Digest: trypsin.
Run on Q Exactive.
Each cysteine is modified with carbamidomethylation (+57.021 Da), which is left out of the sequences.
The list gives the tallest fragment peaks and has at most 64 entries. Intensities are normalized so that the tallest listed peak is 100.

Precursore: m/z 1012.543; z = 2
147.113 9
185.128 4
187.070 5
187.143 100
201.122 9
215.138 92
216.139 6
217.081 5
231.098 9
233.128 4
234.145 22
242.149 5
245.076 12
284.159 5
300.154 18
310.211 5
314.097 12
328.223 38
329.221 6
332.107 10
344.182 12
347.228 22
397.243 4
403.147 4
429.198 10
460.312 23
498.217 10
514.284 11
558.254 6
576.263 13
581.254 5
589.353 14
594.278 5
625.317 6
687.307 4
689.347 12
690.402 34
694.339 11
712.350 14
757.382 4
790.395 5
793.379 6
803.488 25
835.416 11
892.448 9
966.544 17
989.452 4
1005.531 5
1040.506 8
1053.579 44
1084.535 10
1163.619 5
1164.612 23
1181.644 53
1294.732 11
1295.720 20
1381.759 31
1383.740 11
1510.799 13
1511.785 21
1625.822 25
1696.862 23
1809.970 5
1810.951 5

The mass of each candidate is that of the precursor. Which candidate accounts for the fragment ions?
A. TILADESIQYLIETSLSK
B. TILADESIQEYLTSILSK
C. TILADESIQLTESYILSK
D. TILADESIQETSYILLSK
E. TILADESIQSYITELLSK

E

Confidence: confident
Matched peaks: a2 187.143; b2 215.138; y10 1181.644; y9 1053.579; b3 328.223; y6 690.402; y12 1381.759; y7 803.488; y14 1625.822; y4 460.312; y10-NH3 1164.612; y15 1696.862; y3 347.228; y2 234.145; internal-LAD 300.154; y8 966.544; y5 589.353; b7-H2O 712.350; y13 1510.799; internal-ITE 344.182; internal-DE 245.076; internal-DES-H2O 314.097; y11 1294.732; b5 514.284; internal-LADE 429.198; internal-DES 332.107; internal-SI 201.122; internal-TE 231.098; y1 147.113; y3-H2O 329.221; b6-H2O 625.317; internal-AD 187.070; y10-H2O 1163.619; b3-H2O 310.211; internal-IQ 242.149; internal-ES 217.081; internal-LA 185.128; internal-ADES 403.147